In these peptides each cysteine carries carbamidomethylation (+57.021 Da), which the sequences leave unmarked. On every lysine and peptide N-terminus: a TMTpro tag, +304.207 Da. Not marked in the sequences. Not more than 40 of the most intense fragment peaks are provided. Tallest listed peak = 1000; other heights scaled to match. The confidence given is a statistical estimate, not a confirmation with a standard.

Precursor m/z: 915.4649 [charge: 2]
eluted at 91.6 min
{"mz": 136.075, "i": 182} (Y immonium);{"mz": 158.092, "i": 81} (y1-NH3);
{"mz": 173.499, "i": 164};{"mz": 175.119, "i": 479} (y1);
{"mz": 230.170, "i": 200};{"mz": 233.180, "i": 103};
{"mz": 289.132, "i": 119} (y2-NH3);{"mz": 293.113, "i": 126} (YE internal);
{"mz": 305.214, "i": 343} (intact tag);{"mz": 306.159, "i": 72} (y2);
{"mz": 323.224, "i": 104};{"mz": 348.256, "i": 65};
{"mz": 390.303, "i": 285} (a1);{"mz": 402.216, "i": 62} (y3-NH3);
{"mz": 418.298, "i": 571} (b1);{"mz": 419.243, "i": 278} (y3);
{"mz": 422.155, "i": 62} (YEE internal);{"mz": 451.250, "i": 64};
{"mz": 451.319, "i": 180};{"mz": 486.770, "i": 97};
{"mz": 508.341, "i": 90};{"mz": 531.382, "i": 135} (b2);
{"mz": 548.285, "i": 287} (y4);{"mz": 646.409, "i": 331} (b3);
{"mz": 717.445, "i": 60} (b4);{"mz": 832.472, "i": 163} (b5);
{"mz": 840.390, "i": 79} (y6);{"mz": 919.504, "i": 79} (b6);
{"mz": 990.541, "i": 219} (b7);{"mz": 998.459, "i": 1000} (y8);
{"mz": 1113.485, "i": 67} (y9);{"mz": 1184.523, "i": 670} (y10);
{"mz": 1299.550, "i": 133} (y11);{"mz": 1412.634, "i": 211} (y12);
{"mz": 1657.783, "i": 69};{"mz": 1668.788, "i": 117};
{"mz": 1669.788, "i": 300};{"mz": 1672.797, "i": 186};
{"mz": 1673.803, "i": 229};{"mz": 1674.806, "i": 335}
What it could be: {"LLDADSAYEELMR": "99%"}
Modifications: only the fixed ones
Formula: C73[13C]7H129N17[15N]2O27S
Calculated mass: 1828.9202 Da
Precursor mass error: -2.7 ppm
Matched intensity: 73%
Cleavages seen: 11 of 12
Source protein: Protein piccolo (Pclo, Q9JKS6)
Location: 2005-2017
Protein's organism: Rattus norvegicus

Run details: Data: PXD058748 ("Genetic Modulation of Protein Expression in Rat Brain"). Species sampled: Rattus norvegicus. Experimental condition: material: whole brain. Digested with trypsin. Which instrument and fragmentation? Orbitrap Fusion and HCD.